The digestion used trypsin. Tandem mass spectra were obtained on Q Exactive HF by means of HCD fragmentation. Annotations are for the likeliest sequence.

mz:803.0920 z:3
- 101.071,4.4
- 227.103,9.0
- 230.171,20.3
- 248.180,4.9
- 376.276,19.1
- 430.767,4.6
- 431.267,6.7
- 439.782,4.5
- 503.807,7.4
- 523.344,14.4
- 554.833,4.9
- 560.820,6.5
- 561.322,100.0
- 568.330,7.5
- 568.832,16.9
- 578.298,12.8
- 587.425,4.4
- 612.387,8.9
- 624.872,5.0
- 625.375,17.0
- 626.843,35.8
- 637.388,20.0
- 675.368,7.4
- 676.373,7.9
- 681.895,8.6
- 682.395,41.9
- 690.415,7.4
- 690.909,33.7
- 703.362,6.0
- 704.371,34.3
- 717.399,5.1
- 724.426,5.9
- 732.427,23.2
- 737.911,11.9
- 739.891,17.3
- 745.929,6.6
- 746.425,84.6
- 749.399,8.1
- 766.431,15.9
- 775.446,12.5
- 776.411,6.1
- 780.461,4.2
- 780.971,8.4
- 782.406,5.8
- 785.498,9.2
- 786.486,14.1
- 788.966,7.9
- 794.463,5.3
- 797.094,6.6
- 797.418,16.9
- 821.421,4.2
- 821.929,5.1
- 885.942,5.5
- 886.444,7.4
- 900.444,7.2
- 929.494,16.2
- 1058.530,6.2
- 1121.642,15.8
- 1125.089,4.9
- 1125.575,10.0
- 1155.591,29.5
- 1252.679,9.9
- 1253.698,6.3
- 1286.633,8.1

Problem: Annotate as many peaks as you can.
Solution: 101.07 -> imm Q; 227.10 -> int(PE); 230.17 -> intact tag; 376.28 -> y1; 431.27 -> b4-NH3^2; 439.78 -> b4^2; 503.81 -> b5^2; 523.34 -> y2; 561.32 -> b6^2; 578.30 -> y7^2; 587.43 -> b1; 626.84 -> b7^2; 637.39 -> y3; 675.37 -> b8^2; 739.89 -> b9^2; 749.40 -> y4-NH3; 766.43 -> y4; 797.09 -> parent-H2O^3; 797.42 -> parent-NH3^3; 821.42 -> b10^2; 821.93 -> b10^2 isotope; 885.94 -> b11^2; 886.44 -> b11^2 isotope; 929.49 -> y5; 1058.53 -> y6; 1121.64 -> b6; 1155.59 -> y7; 1252.68 -> b7; 1286.63 -> y8

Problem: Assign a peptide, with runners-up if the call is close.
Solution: (tmt)-K(tmt)AGYQDMPEYENFK(tmt)
Probability correct: 99%
Other candidates: none found

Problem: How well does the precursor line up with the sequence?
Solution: +1.8 ppm, based on a calculated m/z of 803.0905.

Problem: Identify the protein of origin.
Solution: Protein transport protein SEC23 (Sec23b, A0A8I5ZKS5), residues 671 to 684.